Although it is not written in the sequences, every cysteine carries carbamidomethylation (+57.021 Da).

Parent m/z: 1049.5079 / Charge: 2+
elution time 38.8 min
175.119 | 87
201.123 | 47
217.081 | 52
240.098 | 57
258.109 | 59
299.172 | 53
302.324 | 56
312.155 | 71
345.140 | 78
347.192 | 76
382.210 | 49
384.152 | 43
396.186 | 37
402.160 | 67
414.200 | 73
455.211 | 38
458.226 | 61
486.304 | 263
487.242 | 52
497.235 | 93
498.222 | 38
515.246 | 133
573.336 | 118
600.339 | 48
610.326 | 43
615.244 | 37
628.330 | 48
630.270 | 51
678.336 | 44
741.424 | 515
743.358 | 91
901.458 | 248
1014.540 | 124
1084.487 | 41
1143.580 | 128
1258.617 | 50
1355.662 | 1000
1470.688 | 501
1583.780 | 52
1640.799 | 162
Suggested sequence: ISEQGIDPDELCPASPTLR
Estimated probability: 99%
PTMs: only the fixed ones
Precursor error: -1.7 ppm
Observed mass: 2097.001 Da
Order not fixed by the main ion series: I1-S2, E3-Q4, P13-A14, P16-L18
Assigned peaks:
- 175.119: y1
- 201.123: b2
- 217.081: int SE
- 240.098: int EQ-H2O
- 258.109: int EQ
- 299.172: int QGI
- 312.155: b3-H2O
- 345.140: int SEQ
- 402.160: int SEQG
- 414.200: int QGID
- 455.211: int PDEL
- 458.226: b4
- 486.304: y4
- 497.235: b5-H2O
- 498.222: b5-NH3
- 515.246: b5
- 573.336: y5
- 600.339: a6
- 610.326: b6-H2O
- 615.244: int PDELC
- 628.330: b6
- 678.336: y12++
- 741.424: y7
- 743.358: b7
- 901.458: y8
- 1014.540: y9
- 1084.487: b10
- 1143.580: y10
- 1258.617: y11
- 1355.662: y12
- 1470.688: y13
- 1583.780: y14
- 1640.799: y15

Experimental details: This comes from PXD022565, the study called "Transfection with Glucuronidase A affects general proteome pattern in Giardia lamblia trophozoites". Origin (species): Giardia duodenalis assemblage B. Sample details: strain: WBC6; material: trophozoites; genotype: wild type (untransfected); medium: modified TYI-S-33. The peptides come from proteins digested with trypsin. The spectra come from Q Exactive HF, and fragmentation was by HCD.